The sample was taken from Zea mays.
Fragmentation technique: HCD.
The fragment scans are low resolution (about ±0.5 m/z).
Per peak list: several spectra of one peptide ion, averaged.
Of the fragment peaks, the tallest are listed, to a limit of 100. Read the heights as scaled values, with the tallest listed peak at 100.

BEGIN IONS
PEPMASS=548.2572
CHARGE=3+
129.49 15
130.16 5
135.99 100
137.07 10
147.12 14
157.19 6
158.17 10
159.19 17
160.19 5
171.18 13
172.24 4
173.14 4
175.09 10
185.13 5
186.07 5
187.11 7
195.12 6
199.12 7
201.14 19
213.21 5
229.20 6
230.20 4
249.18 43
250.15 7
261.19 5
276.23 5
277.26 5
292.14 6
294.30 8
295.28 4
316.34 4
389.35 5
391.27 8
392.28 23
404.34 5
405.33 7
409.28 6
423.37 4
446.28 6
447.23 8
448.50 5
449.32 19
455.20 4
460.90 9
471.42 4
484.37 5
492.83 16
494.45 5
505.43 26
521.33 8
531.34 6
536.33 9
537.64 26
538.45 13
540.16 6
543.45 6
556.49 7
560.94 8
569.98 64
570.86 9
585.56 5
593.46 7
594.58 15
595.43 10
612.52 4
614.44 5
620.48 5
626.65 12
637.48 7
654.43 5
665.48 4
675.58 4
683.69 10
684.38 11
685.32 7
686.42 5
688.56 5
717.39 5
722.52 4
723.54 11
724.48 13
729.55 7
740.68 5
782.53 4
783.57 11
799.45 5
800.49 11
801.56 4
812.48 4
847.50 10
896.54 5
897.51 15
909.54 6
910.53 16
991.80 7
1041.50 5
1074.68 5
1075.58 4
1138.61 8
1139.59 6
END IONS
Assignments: 147.12 y1, 294.30 y2, 684.38 y5, 847.50 y6, 492.83 y7^2+, 1041.50 y8, 521.33 y8^2+, 1138.61 y9, 569.98 y9^2+, 626.65 y10^2+, 392.28 b3, 505.43 b4, 560.94 y9-H2O^2+, 249.18 a2, 135.99 immonium Y, 1139.59 y9 iso1
Suggested sequence: YLDLPGHYM(ox)DQFK (99%)
Chemical formula: C76H107N17O22S
Theoretical neutral mass: 1641.7497 Da
Intensity explained: 37%
Bond coverage: 8 of 12
Order taken from the database: Y1-D3, M9-Q11